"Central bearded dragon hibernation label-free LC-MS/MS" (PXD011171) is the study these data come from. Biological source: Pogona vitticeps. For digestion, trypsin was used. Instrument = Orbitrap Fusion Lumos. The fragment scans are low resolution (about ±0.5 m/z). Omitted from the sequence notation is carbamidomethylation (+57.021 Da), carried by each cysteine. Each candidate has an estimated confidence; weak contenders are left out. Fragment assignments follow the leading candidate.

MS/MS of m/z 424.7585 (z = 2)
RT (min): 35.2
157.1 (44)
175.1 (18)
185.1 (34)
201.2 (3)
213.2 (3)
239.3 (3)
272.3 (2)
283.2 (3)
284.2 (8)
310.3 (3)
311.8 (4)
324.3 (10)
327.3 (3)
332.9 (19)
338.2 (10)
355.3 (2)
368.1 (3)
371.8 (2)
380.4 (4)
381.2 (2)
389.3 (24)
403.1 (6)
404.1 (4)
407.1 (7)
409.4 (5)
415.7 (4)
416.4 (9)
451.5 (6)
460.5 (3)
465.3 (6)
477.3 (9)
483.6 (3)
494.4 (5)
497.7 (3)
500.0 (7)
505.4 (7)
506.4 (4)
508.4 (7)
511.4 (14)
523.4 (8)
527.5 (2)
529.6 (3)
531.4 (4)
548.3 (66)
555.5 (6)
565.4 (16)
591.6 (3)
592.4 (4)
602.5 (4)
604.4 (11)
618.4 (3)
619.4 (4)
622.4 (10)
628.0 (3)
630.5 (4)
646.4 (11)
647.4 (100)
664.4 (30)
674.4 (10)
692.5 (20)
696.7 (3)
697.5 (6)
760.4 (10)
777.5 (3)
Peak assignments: 175.1 (y1 +R); 338.2 (y2 +Y); 565.4 (y4 +AR); 664.4 (y5 +V); 332.9 (y5²⁺); 777.5 (y6 +L); 389.3 (y6²⁺); 185.1 (b2 +AL); 284.2 (b3 +V); 355.3 (b4 +A); 511.4 (b5 +R); 674.4 (b6 +Y); 477.3 (y3-NH3); 548.3 (y4-NH3); 647.4 (y5-NH3); 760.4 (y6-NH3); 327.3 (a4); 157.1 (a2 or y1-H2O); 646.4 (a6 or y5-H2O)
Suggested sequence: ALVARYR
Posterior probability: 99%
Mods: none
Theoretical neutral mass: 847.5028 Da
Intensity explained: 65%
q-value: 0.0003
Observed mass: 847.502 Da